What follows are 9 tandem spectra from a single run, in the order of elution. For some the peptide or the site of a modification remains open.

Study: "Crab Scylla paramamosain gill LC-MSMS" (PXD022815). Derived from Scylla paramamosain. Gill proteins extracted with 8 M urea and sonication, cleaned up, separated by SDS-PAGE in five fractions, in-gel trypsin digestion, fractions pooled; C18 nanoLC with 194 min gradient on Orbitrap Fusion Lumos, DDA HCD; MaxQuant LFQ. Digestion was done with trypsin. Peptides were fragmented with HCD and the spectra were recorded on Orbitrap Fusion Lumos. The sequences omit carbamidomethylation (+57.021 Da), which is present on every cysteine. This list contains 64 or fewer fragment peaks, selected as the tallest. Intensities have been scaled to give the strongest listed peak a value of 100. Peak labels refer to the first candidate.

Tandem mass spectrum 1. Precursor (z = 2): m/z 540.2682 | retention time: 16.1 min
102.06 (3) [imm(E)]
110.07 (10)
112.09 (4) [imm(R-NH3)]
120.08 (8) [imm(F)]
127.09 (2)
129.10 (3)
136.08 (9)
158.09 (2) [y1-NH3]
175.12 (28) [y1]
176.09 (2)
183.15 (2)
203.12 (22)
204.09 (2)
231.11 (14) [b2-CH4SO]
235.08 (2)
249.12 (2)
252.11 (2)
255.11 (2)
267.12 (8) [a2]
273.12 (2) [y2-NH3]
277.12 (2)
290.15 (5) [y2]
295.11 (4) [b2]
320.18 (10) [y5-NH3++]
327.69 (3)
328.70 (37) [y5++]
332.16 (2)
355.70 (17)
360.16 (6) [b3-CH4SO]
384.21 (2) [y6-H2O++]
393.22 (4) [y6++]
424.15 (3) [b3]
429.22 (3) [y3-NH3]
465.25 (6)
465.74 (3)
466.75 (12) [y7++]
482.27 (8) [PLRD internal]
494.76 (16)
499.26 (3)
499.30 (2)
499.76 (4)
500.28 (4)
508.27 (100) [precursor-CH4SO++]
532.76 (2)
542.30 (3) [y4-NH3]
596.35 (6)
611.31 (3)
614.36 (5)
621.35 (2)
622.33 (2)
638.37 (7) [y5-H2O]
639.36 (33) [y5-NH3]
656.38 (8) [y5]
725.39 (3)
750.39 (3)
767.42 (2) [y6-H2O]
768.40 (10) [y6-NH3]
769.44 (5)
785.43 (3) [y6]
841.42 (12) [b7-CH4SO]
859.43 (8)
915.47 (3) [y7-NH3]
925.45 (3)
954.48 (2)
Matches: {"M[+15.9949]FEPLRDR": "fairly confident, 85%", "none of these": "doubtful, 15%"}
Elemental formula: C46H74N14O14S
Error: -1.0 ppm
Share of listed intensity explained: 68%

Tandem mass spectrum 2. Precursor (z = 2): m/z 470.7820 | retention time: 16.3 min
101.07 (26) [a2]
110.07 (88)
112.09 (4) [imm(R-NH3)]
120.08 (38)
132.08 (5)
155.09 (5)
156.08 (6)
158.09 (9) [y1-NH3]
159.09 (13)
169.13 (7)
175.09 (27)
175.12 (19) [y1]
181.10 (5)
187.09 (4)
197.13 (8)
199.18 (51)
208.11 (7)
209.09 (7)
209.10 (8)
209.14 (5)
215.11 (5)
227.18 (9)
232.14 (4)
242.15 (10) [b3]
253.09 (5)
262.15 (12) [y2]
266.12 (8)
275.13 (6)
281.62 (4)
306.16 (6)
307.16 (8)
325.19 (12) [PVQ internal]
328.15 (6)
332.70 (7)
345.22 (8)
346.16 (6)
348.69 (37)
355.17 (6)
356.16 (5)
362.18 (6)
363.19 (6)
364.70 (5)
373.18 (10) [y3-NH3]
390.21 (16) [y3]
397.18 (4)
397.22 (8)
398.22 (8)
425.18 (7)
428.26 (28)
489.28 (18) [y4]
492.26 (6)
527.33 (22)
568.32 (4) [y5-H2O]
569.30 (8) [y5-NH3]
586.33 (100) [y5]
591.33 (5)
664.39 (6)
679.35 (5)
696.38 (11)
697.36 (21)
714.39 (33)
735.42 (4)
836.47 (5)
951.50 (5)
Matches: {"GALLPVQSR": "fairly confident, 95%"}
Elemental formula: C41H73N13O12
Error: -0.8 ppm
Share of listed intensity explained: 29%

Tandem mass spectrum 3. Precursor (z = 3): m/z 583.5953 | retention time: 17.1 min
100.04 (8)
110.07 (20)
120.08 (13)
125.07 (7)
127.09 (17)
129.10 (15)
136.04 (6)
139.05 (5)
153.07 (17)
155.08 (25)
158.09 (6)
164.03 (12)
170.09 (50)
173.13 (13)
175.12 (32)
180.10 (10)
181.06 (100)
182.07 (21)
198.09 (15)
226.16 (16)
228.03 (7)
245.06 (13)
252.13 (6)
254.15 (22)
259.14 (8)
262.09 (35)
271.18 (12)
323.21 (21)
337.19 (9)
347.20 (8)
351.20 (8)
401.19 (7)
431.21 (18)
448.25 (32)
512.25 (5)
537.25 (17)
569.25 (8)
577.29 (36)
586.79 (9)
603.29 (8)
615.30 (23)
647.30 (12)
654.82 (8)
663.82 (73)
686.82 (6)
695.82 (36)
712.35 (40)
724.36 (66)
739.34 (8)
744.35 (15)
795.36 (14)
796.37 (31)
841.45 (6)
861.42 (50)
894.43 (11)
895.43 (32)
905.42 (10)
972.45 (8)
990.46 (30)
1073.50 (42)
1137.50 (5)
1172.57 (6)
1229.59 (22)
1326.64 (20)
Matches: unknown

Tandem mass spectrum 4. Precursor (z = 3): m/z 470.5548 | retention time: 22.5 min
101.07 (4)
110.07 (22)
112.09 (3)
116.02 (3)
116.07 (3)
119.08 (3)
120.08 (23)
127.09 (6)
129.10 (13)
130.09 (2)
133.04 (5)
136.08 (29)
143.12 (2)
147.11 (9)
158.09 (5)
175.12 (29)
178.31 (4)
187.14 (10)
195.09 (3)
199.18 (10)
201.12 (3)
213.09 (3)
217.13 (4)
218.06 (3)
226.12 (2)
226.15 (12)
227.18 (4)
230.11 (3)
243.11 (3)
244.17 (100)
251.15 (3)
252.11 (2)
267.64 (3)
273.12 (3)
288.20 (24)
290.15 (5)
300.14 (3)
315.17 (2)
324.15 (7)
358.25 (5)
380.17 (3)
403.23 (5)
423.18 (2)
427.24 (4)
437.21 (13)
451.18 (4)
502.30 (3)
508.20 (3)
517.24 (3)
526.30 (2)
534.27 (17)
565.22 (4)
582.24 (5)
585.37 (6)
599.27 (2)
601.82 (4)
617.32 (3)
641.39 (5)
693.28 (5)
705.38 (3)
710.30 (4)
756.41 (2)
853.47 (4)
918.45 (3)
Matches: none found

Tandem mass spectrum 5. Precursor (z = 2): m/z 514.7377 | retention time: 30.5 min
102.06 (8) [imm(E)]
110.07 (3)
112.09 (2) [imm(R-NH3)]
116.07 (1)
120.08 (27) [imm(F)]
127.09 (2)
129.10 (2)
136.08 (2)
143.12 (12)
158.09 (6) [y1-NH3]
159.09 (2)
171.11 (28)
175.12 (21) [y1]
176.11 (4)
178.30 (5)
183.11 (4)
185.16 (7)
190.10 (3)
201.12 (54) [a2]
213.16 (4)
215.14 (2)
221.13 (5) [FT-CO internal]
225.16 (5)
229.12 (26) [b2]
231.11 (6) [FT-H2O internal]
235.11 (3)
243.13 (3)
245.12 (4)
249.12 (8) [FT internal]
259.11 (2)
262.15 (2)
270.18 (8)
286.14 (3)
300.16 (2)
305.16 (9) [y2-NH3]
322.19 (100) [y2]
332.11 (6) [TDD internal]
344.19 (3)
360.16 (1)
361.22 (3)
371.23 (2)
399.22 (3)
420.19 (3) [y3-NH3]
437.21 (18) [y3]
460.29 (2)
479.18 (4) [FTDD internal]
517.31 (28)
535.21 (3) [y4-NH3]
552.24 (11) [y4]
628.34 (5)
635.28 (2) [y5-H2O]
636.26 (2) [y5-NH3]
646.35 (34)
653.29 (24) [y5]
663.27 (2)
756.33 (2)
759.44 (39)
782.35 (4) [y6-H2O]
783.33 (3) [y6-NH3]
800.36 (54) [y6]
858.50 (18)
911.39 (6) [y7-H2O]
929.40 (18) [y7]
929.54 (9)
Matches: {"VEFTDDFR": "confident, 99%"}
Elemental formula: C46H65N11O16
Error: -0.2 ppm
Share of listed intensity explained: 62%
Likely interfering peptide: VAVLEGVVSR/2 at m/z 514.81, with 171.11 b2, 262.15 y2, 270.18 b3, 361.22 y3, 460.29 y4, 517.31 y5, 646.35 y6, 759.44 y7, 858.50 y8, 929.54 y9

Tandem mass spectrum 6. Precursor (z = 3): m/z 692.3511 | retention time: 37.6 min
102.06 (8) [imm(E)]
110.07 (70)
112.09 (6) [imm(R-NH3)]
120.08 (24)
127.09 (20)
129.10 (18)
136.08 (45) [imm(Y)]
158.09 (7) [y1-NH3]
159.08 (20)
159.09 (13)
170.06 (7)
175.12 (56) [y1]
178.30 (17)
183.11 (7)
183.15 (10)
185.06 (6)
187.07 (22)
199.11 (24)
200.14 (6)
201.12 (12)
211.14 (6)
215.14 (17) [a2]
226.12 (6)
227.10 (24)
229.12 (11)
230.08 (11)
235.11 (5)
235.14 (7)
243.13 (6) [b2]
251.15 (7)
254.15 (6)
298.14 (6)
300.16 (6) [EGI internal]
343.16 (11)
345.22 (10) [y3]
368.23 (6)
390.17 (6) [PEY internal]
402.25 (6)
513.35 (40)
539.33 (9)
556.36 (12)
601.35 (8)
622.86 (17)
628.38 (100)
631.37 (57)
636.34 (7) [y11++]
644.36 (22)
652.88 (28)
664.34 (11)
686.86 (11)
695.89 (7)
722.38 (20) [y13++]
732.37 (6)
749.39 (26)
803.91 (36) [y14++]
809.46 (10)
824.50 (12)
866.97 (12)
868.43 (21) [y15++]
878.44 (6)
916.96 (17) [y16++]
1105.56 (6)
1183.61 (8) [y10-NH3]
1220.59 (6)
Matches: {"LEPEYATAAQELREEGIR": "fairly confident, 90%"}
Elemental formula: C89H143N25O32
Error: -0.8 ppm
Share of listed intensity explained: 26%

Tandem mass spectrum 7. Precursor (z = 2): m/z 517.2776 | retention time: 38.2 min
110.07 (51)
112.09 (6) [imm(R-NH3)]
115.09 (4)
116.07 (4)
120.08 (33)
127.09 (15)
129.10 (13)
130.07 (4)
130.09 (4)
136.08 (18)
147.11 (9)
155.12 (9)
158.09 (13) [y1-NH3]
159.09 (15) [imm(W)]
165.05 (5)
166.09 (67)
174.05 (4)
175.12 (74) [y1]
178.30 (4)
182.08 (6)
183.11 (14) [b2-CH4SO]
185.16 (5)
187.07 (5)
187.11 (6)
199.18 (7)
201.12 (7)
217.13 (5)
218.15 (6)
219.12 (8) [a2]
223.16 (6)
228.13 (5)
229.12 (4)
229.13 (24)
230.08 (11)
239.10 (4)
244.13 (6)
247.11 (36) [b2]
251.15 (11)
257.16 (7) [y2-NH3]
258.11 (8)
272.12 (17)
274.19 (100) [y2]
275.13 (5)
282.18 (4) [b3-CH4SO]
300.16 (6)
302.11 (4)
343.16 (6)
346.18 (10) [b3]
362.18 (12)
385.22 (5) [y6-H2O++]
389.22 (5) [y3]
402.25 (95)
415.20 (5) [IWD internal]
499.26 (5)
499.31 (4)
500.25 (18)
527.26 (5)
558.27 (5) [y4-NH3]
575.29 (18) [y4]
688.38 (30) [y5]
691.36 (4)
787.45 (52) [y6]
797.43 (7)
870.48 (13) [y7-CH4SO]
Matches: {"VM[+15.9949]VIWDVR": "fairly confident, 95%"}
Elemental formula: C47H76N12O12S
Error: -1.9 ppm
Share of listed intensity explained: 43%

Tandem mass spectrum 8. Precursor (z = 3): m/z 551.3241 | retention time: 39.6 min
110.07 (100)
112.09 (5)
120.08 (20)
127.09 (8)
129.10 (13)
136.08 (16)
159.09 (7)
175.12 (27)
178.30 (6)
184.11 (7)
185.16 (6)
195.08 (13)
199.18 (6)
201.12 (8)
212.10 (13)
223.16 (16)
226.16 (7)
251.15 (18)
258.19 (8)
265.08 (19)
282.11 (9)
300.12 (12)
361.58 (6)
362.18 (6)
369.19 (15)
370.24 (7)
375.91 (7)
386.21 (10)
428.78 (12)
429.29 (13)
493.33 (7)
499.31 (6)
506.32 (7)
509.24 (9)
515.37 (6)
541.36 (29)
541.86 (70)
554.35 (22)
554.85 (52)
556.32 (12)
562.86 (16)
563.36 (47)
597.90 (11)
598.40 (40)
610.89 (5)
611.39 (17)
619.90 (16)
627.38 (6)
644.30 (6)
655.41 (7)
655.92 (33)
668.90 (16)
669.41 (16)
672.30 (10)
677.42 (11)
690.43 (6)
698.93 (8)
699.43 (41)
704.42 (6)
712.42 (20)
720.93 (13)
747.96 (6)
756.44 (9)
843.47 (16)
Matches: none found

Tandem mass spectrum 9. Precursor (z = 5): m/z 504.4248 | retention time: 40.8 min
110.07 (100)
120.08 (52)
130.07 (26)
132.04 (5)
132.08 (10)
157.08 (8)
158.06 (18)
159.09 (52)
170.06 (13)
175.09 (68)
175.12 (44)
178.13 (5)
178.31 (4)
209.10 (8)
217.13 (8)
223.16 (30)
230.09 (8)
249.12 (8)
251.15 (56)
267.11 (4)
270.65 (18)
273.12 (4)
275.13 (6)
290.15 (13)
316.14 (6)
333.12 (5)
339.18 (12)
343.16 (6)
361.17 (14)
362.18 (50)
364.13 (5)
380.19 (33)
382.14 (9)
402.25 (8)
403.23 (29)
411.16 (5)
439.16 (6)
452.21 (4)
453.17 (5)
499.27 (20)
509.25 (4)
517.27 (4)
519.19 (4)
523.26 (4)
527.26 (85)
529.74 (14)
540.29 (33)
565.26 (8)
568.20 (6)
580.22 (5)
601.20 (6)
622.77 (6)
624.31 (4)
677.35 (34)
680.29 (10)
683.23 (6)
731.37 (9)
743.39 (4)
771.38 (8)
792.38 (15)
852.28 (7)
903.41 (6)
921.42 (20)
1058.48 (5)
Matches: no peptide assigned